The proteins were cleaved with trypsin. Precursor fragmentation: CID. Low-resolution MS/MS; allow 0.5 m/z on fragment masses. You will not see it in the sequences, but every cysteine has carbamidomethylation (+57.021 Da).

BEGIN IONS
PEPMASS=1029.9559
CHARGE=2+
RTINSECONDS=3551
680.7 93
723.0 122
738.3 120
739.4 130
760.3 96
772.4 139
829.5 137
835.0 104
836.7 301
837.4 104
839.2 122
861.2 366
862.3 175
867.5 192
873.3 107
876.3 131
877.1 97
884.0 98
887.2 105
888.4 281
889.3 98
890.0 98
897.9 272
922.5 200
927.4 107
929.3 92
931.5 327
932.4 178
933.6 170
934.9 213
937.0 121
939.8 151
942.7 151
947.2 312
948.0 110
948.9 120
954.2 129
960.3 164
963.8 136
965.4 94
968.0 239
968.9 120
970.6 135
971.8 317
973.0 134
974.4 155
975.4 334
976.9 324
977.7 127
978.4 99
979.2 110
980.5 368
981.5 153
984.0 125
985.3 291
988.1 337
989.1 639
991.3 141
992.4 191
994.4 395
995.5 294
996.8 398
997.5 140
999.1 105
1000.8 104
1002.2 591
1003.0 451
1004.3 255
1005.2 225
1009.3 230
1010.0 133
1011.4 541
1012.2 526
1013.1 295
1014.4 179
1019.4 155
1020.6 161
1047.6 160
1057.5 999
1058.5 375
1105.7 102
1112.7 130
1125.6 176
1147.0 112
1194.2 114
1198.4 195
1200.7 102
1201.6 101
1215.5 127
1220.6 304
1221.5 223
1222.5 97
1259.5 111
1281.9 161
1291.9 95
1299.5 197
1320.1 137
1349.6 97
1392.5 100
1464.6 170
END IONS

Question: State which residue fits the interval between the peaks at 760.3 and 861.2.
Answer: Here the gap is 100.9, a match for threonine (T) with its residue mass of 101.0.

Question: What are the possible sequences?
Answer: NYADMDEYPVTTELQNR
Estimated probability: 99%
Also possible: none close

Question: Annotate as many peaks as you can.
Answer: 1057.5 y9, 1002.2 b8, 1003.0 b8 13C, 1058.5 y9 13C, 861.2 y7, 1220.6 y10, 1221.5 y10 13C, 1299.5 b11, 1198.4 b10, 862.3 y7 13C, 1464.6 y12, 960.3 y8, 839.2 b7, 1349.6 y11, 760.3 y6

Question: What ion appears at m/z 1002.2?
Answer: The peak at m/z 1002.2 is the ion b8, which here means the first 8 residues (NYADMDEY), charge 1+.

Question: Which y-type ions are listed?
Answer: y6, y7, y8, y9, y10, y11 and y12.

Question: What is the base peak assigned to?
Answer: m/z: 1057.5 | Ion: y9 | Description: the last 9 residues (PVTTELQNR), charge 1+

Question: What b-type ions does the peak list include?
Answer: b7, b8, b10 and b11.